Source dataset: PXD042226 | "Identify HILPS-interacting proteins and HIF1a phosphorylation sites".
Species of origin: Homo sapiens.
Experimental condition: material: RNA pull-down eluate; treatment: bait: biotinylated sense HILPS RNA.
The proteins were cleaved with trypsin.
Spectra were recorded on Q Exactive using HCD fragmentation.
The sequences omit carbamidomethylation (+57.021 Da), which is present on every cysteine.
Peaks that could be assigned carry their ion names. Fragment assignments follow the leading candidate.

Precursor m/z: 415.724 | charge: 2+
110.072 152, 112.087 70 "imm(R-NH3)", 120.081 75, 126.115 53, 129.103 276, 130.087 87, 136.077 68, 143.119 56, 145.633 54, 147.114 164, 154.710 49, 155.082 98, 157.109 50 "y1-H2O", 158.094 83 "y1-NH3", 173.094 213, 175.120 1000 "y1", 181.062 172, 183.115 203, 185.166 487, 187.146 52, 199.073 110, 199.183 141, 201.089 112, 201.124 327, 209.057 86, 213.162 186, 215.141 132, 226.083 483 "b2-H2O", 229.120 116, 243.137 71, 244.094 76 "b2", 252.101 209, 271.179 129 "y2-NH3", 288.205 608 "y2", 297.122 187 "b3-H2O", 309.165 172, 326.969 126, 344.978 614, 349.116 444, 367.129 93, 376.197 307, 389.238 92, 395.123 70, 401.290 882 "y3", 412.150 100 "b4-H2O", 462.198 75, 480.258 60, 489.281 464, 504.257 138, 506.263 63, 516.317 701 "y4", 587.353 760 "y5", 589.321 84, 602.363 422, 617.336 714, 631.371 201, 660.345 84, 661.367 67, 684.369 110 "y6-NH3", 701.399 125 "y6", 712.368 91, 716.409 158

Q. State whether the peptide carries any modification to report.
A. No reportable modification.

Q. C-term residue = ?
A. Residue: arginine (R).

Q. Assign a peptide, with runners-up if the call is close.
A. ENADIIR
ID confidence: almost certain, 99%

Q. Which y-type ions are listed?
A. y1, y2, y3, y4, y5 and y6.